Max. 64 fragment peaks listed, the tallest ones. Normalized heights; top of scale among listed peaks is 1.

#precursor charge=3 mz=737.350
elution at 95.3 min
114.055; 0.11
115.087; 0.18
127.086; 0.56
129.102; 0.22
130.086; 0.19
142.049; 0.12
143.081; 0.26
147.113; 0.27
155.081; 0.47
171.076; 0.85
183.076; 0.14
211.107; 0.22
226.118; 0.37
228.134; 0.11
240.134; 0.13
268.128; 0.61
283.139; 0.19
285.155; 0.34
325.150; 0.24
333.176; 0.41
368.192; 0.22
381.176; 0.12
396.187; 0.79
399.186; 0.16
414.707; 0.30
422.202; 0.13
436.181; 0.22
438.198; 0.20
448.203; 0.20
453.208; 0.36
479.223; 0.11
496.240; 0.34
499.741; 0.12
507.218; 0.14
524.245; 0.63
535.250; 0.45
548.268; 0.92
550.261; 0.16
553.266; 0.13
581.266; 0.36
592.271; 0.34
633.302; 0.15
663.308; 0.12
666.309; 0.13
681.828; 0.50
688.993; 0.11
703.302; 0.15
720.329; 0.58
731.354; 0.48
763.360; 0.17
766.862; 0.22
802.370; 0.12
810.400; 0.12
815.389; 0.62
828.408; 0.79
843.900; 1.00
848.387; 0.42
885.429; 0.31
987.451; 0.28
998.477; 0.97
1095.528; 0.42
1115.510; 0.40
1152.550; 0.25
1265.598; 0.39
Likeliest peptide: GAPGP(ox)QGPP(ox)GPP(ox)GPP(ox)GPP(ox)GLDGEK, 35%; or GAP(ox)GPQGPP(ox)GPP(ox)GPP(ox)GPP(ox)GLDGEK, 25%
The doubt is over which residue is modified.
Neutral mass: 2209.028 Da
Labelled peaks for the first candidate: int PG-CO = 127.086; y1-H2O+ = 129.102; y1-NH3+ = 130.086; int GP(ox)-CO = 143.081; y1+ = 147.113; int PG = 155.081; int GP(ox) = 171.076; int PP(ox) = 211.107; b3+ = 226.118; int PGP(ox) = 268.128; b4+ = 283.139; int GPP(ox)G = 325.150; y3+ = 333.176; a5+ = 368.192; int P(ox)GPP(ox) = 381.176; b5+ = 396.187; int P(ox)GLD = 399.186; y8++ = 414.707; int P(ox)GPP(ox)G = 438.198; y4+ = 448.203; int PGP(ox)QG = 453.208; int PP(ox)GLD = 496.240; y10++ = 499.741; b6-NH3+ = 507.218; b6+ = 524.245; int PP(ox)GPP(ox)G = 535.250; y11++ = 548.268; int PGP(ox)QGP = 550.261; b7+ = 581.266; y13++ = 633.302; y14++ = 681.828; y7+ = 731.354; y16++ = 766.862; y8-H2O+ = 810.400; y17++ = 815.389; y8+ = 828.408; y18++ = 843.900; b10+ = 848.387; y9+ = 885.429; y10+ = 998.477; y11+ = 1095.528; b13+ = 1115.510; y12+ = 1152.550; y13+ = 1265.598

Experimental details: The biological material was derived from Brugia malayi. Sample conditions: material: whole worms; time: adult male; treatment: PNGase F deglycosylation in 18O water; extract: total tryptic peptides (no enrichment). The peptides come from proteins digested with trypsin. Run on Q Exactive.